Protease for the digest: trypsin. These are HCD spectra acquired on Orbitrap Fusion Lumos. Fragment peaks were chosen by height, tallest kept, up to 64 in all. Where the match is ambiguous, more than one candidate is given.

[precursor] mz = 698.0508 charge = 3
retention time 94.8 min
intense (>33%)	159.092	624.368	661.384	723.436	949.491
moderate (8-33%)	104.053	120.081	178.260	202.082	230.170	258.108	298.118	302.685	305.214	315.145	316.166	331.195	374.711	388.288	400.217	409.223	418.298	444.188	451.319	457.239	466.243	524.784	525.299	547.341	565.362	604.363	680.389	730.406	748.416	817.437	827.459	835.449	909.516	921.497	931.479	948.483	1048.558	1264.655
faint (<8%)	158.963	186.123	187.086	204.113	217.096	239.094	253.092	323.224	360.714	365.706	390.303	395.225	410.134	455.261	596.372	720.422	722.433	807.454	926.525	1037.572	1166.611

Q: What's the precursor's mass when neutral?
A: In daltons, 2091.131, from (m/z − 1.00728) × 3.

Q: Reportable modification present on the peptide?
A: Yes, it has a TMTpro tag on the N-terminus and a TMTpro tag on K12.

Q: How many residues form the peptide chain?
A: 12 amino acid residues.

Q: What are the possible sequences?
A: (tmtpro)-GYVVWQEVFDNK(tmtpro)
Match probability: 99%
Next best: none

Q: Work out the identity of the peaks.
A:
m/z 120.081: immonium F
m/z 159.092: immonium W
m/z 305.214: cleaved tag
m/z 444.188: internal WQE
m/z 451.319: y1+
m/z 525.299: b2+
m/z 565.362: y2+
m/z 596.372: a3+
m/z 624.368: b3+
m/z 680.389: y3+
m/z 723.436: b4+
m/z 827.459: y4+
m/z 909.516: b5+
m/z 926.525: y5+
m/z 1037.572: b6+
m/z 1166.611: b7+

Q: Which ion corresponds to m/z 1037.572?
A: It is b6+ at m/z 1037.572: the first 6 residues (GYVVWQ), charge 1+.

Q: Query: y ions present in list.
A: y1, y2, y3, y4 and y5.